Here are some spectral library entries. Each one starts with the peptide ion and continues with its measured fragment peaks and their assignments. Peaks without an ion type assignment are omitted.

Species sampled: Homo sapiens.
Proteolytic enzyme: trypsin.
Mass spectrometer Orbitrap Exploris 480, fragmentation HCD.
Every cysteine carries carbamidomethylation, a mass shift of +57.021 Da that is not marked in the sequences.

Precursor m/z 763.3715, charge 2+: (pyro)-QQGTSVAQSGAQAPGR
175.119  13 (y1) | 187.108  5 (internal-SV) | 200.104  6 (internal-AQ) | 240.099  18 (b2) | 297.119  10 (b3) | 297.155  5 (internal-QAP) | 312.165  8 (y3-NH3) | 329.194  56 (y3) | 370.172  4 (a4) | 380.157  18 (b4-H2O) |
398.168  44 (b4) | 400.231  20 (y4) | 467.188  22 (b5-H2O) | 528.288  12 (y5) | 566.257  21 (b6-H2O) | 584.269  8 (b6) | 599.326  7 (y6) | 655.302  11 (b7) | 656.347  23 (y7) | 743.379  48 (y8) |
871.438  49 (y9) | 924.464  7 (y10-H2O) | 925.455  8 (y10-NH3) | 942.477  100 (y10) | 1041.551  22 (y11) | 1128.573  19 (y12)
Reliability: 99%